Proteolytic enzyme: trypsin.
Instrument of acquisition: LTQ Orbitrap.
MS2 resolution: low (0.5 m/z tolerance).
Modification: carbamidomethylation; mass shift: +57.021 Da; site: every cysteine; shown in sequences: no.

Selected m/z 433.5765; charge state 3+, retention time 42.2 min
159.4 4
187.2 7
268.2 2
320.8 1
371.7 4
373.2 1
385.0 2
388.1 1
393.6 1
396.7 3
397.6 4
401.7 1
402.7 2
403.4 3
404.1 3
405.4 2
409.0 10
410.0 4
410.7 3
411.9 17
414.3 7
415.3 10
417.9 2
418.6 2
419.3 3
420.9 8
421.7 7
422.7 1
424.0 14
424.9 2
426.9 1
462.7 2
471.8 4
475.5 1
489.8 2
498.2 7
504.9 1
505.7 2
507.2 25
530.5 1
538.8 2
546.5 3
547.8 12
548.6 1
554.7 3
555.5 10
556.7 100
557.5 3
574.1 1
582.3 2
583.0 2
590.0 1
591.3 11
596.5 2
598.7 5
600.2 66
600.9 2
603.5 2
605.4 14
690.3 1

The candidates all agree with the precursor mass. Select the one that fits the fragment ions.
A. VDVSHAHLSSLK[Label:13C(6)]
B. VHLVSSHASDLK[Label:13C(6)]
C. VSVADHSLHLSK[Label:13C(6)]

C, which is VSVADHSLHLSK[Label:13C(6)].

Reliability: secure, 99%
Peak identities:
  187.2 b2+
  414.3 y7++
  471.8 y8++
  507.2 y9++
  547.8 y10-H2O++
  556.7 y10++
  591.3 b6-H2O+ or y11-H2O++
  600.2 y11++